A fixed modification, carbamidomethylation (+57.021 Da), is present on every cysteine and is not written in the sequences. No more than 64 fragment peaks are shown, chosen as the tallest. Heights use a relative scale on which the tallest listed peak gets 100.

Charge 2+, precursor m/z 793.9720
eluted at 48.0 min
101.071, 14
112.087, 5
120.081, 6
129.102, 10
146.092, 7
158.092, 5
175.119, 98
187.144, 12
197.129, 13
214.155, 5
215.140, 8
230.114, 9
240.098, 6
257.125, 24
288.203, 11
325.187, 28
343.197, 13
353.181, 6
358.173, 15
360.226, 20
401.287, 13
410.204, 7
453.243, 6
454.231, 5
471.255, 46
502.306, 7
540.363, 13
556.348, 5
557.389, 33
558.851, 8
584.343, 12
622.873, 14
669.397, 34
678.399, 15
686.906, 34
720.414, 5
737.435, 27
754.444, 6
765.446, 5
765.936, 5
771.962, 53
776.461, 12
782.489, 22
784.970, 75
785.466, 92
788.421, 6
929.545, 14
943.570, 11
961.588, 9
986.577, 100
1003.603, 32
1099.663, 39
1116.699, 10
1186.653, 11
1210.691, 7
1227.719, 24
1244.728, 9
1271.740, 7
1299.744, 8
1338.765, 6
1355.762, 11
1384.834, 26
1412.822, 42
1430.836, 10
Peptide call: LTQQIGFLERIIR, 0.99
Molecular formula: C72H123N21O19
Monoisotopic mass: 1585.9304 Da
Share of listed intensity explained: 85%
Observed mass: 1585.929 Da
Peaks accounted for: {"101.071": "immonium Q", "112.087": "immonium R-NH3", "120.081": "immonium F", "158.092": "y1-NH3", "175.119": "y1", "187.144": "a2", "197.129": "b2-H2O", "215.140": "b2", "230.114": "int(TQ)", "257.125": "int(QQ)", "288.203": "y2", "325.187": "b3-H2O", "343.197": "b3", "358.173": "int(TQQ)", "401.287": "y3", "453.243": "b4-H2O", "454.231": "b4-NH3", "471.255": "b4", "502.306": "y8^2", "540.363": "y4-NH3", "556.348": "a5", "557.389": "y4", "558.851": "y9^2", "584.343": "b5", "622.873": "y10^2", "669.397": "y5-NH3", "678.399": "y11-NH3^2", "686.906": "y11^2", "737.435": "y12^2", "782.489": "y6-NH3", "784.970": "p-H2O^2", "785.466": "p-NH3^2", "788.421": "b7", "929.545": "y7-NH3", "986.577": "y8-NH3", "1003.603": "y8", "1099.663": "y9-NH3", "1116.699": "y9", "1186.653": "b10", "1227.719": "y10-NH3", "1244.728": "y10", "1271.740": "a11", "1299.744": "b11", "1355.762": "y11-NH3", "1384.834": "a12", "1412.822": "b12"}

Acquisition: Method used for fragmentation: HCD. Origin: chemical peptide synthesis.